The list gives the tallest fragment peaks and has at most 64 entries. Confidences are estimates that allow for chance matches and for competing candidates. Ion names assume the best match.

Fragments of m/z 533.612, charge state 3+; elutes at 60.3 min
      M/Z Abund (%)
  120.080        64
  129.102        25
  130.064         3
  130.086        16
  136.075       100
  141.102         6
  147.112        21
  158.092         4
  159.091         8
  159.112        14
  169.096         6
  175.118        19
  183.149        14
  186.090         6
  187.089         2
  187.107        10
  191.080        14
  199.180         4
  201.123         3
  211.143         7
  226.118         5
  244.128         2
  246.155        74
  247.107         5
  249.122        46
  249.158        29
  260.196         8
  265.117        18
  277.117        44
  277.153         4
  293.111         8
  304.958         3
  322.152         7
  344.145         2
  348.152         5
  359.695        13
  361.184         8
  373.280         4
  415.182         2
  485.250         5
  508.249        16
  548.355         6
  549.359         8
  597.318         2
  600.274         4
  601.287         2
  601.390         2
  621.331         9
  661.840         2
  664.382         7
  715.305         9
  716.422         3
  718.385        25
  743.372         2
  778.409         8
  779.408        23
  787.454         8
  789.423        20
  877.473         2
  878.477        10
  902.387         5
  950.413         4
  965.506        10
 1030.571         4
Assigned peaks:
y1	147.112
y2	260.196
y3	373.280
y5	601.390
y6	716.422
y7	787.454
y9	1030.571
y10++	597.318
y11++	661.840
y12++	743.372
b2	277.153
y1-H2O	129.102
y1-NH3	130.086
a2	249.158
internal DLD	344.145
internal ADLD	415.182
imm. Y	136.075
Matches:
  LYEYDKADLDLIK - 0.99
Modifications: none | Calculated mass: 1597.8239 Da | Matched intensity: 28% | Cleavages seen: 10 of 12 | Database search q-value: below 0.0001 | From protein: Testis-expressed protein 11 (Tex11, Q14AT2) | Neutral mass: 1597.814 Da

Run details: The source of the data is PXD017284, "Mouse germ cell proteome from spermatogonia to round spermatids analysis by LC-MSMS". Sample organism: Mus musculus. Recorded for this sample: material: male germ cells; fraction: fraction 1. The peptides come from proteins digested with trypsin. MS instrument: Q Exactive HF | fragmentation: HCD.